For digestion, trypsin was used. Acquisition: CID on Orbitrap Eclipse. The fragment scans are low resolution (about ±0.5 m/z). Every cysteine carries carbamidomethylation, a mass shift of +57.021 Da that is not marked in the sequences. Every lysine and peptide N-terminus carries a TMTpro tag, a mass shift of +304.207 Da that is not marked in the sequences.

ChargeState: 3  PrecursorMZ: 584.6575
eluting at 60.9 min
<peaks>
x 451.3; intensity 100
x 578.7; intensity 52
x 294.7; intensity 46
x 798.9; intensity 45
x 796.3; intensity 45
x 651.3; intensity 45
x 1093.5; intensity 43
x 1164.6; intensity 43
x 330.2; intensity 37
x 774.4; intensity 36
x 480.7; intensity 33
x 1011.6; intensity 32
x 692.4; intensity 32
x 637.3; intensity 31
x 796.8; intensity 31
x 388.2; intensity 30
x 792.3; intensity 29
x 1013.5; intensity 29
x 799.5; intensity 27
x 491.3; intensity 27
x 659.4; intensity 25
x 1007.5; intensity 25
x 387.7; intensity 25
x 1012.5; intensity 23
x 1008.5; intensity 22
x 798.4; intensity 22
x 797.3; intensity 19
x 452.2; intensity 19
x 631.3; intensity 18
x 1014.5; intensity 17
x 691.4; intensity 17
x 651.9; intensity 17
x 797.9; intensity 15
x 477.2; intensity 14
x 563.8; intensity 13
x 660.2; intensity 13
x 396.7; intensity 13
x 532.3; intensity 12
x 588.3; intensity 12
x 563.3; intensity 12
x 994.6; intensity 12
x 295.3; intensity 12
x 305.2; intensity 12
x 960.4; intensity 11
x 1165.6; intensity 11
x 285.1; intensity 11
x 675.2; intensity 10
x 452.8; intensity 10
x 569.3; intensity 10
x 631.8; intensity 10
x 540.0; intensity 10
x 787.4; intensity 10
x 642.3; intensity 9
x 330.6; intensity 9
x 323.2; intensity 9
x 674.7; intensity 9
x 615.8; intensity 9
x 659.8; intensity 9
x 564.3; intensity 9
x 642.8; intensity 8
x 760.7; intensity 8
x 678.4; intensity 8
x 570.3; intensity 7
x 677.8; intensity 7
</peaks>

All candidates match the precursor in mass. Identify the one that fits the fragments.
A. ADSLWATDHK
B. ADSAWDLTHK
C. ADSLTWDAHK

Candidate C. Counting the matched b and y ions gives 9 for A, 8 for B and 17 for C.

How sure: confident, 99%
Peak labels: y1 (451.3), y2 (588.3), y2++ (294.7), y3 (659.4), y3++ (330.2), y4 (774.4), y5 (960.4), y5++ (480.7), y8++ (631.3), b2 (491.3), b4 (691.4), b5 (792.3), b5++ (396.7), b7 (1093.5), b8 (1164.6), b9++ (651.3), y4++ or b5-H2O++ (387.7), b9-H2O++ or y3-NH3 (642.3), precursor-H2O+++ (578.7), y1 isotope (452.2), b8 isotope (1165.6)